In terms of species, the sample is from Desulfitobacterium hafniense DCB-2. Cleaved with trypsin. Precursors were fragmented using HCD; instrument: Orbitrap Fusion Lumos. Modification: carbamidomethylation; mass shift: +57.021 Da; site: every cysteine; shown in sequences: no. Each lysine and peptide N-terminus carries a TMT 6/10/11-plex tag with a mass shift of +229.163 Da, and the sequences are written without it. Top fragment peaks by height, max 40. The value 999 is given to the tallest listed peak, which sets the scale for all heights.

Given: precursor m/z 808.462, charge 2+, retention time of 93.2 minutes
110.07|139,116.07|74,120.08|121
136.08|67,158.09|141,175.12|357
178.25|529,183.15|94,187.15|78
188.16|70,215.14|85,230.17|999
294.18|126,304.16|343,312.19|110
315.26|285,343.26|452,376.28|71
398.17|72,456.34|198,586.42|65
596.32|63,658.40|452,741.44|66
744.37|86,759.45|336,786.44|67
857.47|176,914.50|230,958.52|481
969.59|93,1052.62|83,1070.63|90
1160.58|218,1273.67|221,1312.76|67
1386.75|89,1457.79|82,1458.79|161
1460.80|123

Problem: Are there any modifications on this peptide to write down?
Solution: No reportable modification.

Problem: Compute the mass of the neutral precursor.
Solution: 1614.909 Da, found by subtracting 1.00728 from the m/z and multiplying the difference by 2.

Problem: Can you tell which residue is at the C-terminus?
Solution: It is arginine (R).

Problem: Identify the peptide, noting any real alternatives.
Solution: LISDTPITIEER
Assignment confidence: 0.99

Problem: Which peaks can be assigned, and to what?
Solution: 175.12 y1 | 304.16 y2 | 857.47 y7 | 958.52 y8 | 1160.58 y10 | 1273.67 y11 | 343.26 b1 | 456.34 b2 | 658.40 b4 | 759.45 b5 | 969.59 b7 | 1070.63 b8 | 1312.76 b10 | 158.09 y1-NH3 | 741.44 b5-H2O | 1052.62 b8-H2O | 315.26 a1 | 187.15 IT-CO internal | 215.14 IT internal | 294.18 TPI-H2O internal | 312.19 TPI internal | 230.17 whole tag

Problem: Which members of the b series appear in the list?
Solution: b1, b2, b4, b5, b7, b8 and b10.